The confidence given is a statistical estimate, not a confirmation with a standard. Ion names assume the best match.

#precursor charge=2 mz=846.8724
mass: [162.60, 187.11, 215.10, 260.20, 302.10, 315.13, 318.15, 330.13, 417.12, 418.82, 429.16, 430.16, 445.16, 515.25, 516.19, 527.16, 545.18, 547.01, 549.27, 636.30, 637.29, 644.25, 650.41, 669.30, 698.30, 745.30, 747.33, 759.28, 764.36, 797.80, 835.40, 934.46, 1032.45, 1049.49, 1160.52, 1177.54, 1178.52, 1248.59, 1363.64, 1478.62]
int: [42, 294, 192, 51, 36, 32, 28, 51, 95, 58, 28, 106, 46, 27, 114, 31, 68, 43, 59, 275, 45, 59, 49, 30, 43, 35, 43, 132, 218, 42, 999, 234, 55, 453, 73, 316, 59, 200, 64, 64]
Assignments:
260.20,y2 +IK
549.27,y4 +C(+57.02)E
636.30,y5 +S
764.36,y6 +Q
835.40,y7 +A
934.46,y8 +V
1049.49,y9 +D
1177.54,y10 +Q
1248.59,y11 +A
215.10,b2 +DV
330.13,b3 +D
445.16,b4 +D
516.19,b5 +A
644.25,b6 +Q
759.28,b7 +D
747.33,y6-NH3
1160.52,y10-NH3
187.11,a2
302.10,int. DDA
315.13,int. DAQ
430.16,int. DDAQ
Likeliest peptide: DVDDAQDVAQSC(+57.02)EIK (high)
Chemical formula: C67H109N19O30S
Calculated monoisotopic mass: 1691.7308 Da
Precursor mass error: -0.4 ppm
Intensity explained: 81%
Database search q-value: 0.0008
Source protein: Thioredoxin (txna, A0A6P6N8X2)
Peptide ends: one end was not made by the enzyme
Order not fixed by the main ion series: D1-V2, C12-E13, I14-K15

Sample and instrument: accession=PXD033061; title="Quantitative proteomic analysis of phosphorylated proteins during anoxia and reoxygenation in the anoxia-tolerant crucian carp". Taxon: Carassius carassius. Sample conditions: material: brain; extract: phosphopeptides (TiO2 enrichment). Protease: trypsin. MS/MS acquired on Q Exactive.